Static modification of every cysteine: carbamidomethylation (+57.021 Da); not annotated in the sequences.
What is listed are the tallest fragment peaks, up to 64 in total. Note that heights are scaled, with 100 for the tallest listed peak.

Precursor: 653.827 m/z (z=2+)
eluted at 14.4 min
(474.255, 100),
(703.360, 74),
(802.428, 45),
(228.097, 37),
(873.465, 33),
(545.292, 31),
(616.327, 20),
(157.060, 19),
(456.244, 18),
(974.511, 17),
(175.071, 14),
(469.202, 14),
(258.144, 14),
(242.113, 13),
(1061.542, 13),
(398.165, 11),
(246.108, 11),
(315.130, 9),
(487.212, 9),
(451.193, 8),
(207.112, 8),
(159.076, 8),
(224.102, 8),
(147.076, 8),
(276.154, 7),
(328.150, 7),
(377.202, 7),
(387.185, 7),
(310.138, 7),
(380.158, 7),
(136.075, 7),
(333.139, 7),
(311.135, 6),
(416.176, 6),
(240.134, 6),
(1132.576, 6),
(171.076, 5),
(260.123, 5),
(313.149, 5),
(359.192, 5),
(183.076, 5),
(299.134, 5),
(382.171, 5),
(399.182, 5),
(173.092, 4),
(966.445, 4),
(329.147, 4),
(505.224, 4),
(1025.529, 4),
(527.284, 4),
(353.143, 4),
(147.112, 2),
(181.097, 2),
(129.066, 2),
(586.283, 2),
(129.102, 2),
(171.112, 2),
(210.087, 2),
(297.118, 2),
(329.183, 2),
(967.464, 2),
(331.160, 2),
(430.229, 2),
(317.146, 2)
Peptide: SSASTAVSAAPTEK (0.99)
Modifications: none | Molecular formula: C53H91N15O23 | Share of listed intensity explained: 81% | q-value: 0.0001 | Protein match: Glucocorticoid receptor (NR3C1, P04150) | Species: Homo sapiens | Neutral mass: 1305.639 Da
Annotation:
y(4) 474.255
y(7) 703.360
y(8) 802.428
b(3)-H2O 228.097
y(9) 873.465
y(5) 545.292
y(6) 616.327
b(2)-H2O 157.060
y(4)-H2O 456.244
y(10) 974.511
b(2) 175.071
y(2)-H2O 258.144
internal-AST-H2O 242.113
y(11) 1061.542
b(3) 246.108
b(4)-H2O 315.130
b(6)-H2O 487.212
internal-SA 159.076
a(2) 147.076
y(2) 276.154
internal-PTE 328.150
y(3) 377.202
internal-PTE-H2O 310.138
b(4) 333.139
b(5)-H2O 416.176
internal-AAP 240.134
y(12) 1132.576
internal-AST 260.123
y(3)-H2O 359.192
internal-TA 173.092
b(6) 505.224
y(5)-H2O 527.284
y(1) 147.112
b(7)-H2O 586.283
y(1)-H2O 129.102
internal-AV 171.112
internal-AVSA 329.183
internal-ASTA 331.160

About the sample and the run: Species sampled: Homo sapiens. Conditions of this sample: strain: Flp-In 293 T-REx; material: cells; genotype: BirA*-GR3KR SUMOylation-deficient glucocorticoid receptor (K277,293,703R), tetracycline-inducible; treatment: dexamethasone; time: 6 h; extract: Strep-Tactin biotin pull-down. Digestion of the proteins employed trypsin. Peptides were fragmented with HCD and the spectra were recorded on LTQ Orbitrap Elite.